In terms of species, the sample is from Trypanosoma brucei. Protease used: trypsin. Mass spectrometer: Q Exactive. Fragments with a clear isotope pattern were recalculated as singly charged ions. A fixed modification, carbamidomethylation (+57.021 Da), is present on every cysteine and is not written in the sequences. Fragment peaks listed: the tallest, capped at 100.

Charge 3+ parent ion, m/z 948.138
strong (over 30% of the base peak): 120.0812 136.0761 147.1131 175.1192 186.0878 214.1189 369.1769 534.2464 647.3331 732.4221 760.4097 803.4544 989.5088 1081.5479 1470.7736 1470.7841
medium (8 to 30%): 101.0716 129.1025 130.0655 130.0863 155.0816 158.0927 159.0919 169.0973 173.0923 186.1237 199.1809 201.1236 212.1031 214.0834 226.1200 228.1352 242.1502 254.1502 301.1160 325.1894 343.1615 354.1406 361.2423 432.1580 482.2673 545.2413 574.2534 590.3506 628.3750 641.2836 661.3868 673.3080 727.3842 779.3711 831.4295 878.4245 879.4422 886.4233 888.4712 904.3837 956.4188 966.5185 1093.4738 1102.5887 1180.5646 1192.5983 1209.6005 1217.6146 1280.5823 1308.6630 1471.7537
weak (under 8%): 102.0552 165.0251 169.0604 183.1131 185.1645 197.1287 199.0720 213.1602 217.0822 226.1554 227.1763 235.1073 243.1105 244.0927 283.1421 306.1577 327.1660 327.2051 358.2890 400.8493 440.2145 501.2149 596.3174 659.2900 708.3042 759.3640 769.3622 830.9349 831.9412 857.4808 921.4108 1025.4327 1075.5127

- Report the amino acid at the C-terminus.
  That is lysine (K).

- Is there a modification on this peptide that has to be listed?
  No.

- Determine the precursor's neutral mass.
  Evaluating 3 × (m/z − 1.00728) gives 2841.392 Da.

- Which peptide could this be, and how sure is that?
  NADMLYNVATAQLEVQDYAAATQTLK
Conf.: almost certain

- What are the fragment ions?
  immonium Y 136.08, y10 1081.55, b2 186.09, y1 147.11, y7 732.42, internal AAA 214.12, y8 803.45, y5 590.35, b5 545.24, y9 966.52, a2 158.09, y1-H2O 129.10, b4 432.16, y3 361.24, y11 1209.60, b3 301.12, y12 1308.66, y6 661.39, immonium Q 101.07, y15-NH3++ 831.43, y1-NH3 130.09, y11-NH3 1192.60, internal VQD 343.16, b8-NH3 904.38, b8 921.41, immonium E 102.06, b6 708.30, y15-H2O++ 830.93, b2-NH3 169.06

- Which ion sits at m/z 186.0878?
  m/z 186.0878 is due to b2, that is, the first 2 residues (NA), charge 1+.

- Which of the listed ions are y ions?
  y1, y3, y5, y6, y7, y8, y9, y10, y11 and y12.

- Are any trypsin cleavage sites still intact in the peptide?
  Count: 0.

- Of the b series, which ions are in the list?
  b2, b3, b4, b5, b6 and b8.